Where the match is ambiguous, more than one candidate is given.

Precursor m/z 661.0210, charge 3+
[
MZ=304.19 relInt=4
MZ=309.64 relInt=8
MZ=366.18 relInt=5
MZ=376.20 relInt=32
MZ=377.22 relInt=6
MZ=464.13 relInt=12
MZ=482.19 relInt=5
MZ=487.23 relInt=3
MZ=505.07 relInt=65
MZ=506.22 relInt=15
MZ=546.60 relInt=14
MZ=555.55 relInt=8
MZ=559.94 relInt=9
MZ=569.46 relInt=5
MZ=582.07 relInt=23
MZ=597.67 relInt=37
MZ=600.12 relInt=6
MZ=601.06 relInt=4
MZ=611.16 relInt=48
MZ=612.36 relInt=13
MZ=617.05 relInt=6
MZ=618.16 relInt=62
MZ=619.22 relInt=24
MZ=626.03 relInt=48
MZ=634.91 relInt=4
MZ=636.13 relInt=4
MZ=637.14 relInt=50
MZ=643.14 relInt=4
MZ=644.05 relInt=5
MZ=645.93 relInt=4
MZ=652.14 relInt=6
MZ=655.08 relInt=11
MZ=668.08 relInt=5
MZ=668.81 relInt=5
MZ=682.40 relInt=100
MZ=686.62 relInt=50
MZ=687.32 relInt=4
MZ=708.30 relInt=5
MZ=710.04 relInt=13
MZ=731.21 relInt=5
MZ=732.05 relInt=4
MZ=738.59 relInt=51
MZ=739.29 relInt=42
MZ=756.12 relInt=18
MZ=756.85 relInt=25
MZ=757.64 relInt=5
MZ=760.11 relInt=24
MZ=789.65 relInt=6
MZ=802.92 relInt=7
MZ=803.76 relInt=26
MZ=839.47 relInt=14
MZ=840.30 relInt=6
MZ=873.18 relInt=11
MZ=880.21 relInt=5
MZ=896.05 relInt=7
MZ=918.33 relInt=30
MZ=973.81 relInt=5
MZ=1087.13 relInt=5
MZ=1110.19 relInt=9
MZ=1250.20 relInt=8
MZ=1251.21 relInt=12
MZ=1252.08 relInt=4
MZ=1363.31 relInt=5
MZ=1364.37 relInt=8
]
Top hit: GPGIYEDLQNYILEK[TMT6plex]
Probability: 98%
Could also be: none
Modifications: a TMT 6/10/11-plex tag on K15
Precursor mass error: +0.2 ppm
Backbone bonds with an ion: 6 of 14
Observed mass: 1980.041 Da
Residues whose order the peaks leave open: G1-E6, D7-N10
Fragment ions: b12^2 682.40 | y2 505.07 | y3 618.16 | b13^2 738.59 | b11^2 626.03 | y1 376.20 | b14^2 803.76 | y3 isotope 619.22 | y2 isotope 506.22 | p-H2O^3 655.08 | y3^2 309.64 | b11 1250.20 | y9 1364.37 | y1 isotope 377.22 | y4 731.21 | b10 1087.13 | b12 1363.31

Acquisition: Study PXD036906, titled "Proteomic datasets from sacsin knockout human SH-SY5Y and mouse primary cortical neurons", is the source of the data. Species: Mus musculus. Cleaved with trypsin. The spectra were recorded with CID fragmentation. Fragment m/z values are accurate only to about 0.5.